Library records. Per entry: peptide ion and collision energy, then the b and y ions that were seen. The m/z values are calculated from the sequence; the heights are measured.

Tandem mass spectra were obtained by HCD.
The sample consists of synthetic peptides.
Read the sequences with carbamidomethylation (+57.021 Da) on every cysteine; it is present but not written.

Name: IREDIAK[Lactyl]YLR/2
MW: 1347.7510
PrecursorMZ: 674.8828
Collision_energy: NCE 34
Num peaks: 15
175.1190 100 y1+
270.1924 11 b2+
288.2030 16 y2+
514.2620 54 b4+
618.3408 7 y9++
627.3461 8 b5+
651.3824 7 y4+
698.3832 9 b6+
722.4196 31 y5+
835.5036 66 y6+
898.4993 41 b7+
950.5306 11 y7+
1061.5626 46 b8+
1079.5731 71 y8+
1174.6466 17 b9+

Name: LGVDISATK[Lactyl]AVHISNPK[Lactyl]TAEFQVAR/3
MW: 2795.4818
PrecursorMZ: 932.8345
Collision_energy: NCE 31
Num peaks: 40
171.1128 37 b2+
175.1190 12 y1+
246.1561 10 y2+
270.1812 26 b3+
345.2245 5 y3+
385.2082 100 b4+
473.2831 9 y4+
498.2922 17 b5+
585.3243 6 b6+
609.8275 39 y10++
620.3515 25 y5+
656.3614 1 b7+
666.8489 4 y11++
689.3904 7 b13++
749.3940 17 y6+
820.4312 21 y7+
835.4365 31 y14++
838.4543 3 b16++
884.9706 2 y15++
920.4892 5 y16++
921.4789 37 y8+
989.0362 2 b18++
1020.5472 5 y17++
1071.0712 35 y18++
1106.5897 38 y19++
1127.6306 1 b11+
1150.1057 100 y20++
1206.6477 23 y21++
1218.6477 42 y10+
1226.6395 3 b22++
1264.1611 30 y22++
1332.6907 12 y11+
1342.2062 2 y24++
1377.7737 1 b13+
1419.7227 25 y12+
1464.8057 1 b14+
1532.8068 17 y13+
1578.8486 1 b15+
1669.8656 14 y14+
1768.9341 4 y15+

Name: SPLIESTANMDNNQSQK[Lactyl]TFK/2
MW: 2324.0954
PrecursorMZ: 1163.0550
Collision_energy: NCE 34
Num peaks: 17
147.1128 15 y1+
185.0921 36 b2+
294.1812 10 y2+
298.1761 100 b3+
395.2289 22 y3+
411.2602 22 b4+
540.3028 18 b5+
595.3450 37 y4+
723.4036 11 y5+
810.4356 31 y6+
938.4942 9 y7+
1052.5371 10 y8+
1166.5801 10 y9+
1281.6069 18 y10+
1412.6475 12 y11+
1526.6904 15 y12+
1597.7275 9 y13+

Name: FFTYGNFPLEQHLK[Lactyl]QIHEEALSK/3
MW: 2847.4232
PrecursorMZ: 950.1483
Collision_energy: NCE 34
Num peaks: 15
147.1128 27 y1+
234.1448 28 y2+
295.1441 100 b2+
347.2289 18 y3+
396.1918 34 b3+
418.2660 40 y4+
547.3086 25 y5+
676.3512 20 y6+
813.4101 74 y7+
926.4942 14 y8+
986.5286 60 y16++
1054.5527 16 y9+
1060.0627 25 y17++
1254.6688 33 y10+
1504.8118 29 y12+